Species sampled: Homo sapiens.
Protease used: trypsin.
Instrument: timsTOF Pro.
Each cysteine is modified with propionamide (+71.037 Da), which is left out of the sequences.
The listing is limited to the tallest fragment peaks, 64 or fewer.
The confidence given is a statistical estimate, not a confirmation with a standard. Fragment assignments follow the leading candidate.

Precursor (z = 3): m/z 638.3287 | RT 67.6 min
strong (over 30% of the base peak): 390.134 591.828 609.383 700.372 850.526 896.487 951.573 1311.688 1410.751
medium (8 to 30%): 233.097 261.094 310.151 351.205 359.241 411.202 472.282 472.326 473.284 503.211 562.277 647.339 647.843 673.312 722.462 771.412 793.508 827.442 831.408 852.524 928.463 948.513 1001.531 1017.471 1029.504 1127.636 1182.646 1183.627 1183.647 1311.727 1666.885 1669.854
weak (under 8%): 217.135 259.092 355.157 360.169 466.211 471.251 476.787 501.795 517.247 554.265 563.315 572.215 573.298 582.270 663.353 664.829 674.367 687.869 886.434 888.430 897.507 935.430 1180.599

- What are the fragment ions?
  359.241 -> y3+ +LAR; 472.326 -> y4+ +I; 609.383 -> y5+ +H; 722.462 -> y6+ +L; 793.508 -> y7+ +A; 850.526 -> y8+ +G; 951.573 -> y9+ +T; 563.315 -> y10++ +C; 1182.646 -> y11+ +G; 591.828 -> y11++; 1311.688 -> y12+ +E; 1410.751 -> y13+ +V; 261.094 -> b2+ +ME; 390.134 -> b3+ +E; 503.211 -> b4+ +I; 647.339 -> y12-H2O++; 647.843 -> y12-NH3++; 233.097 -> a2+; 259.092 -> internal EE; 1183.647 -> y11+ isotope

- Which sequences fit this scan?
  MEEIVEGCTGALHILAR
P(correct): 99%

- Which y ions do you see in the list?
  y3, y4, y5, y6, y7, y8, y9, y10, y11, y12 and y13.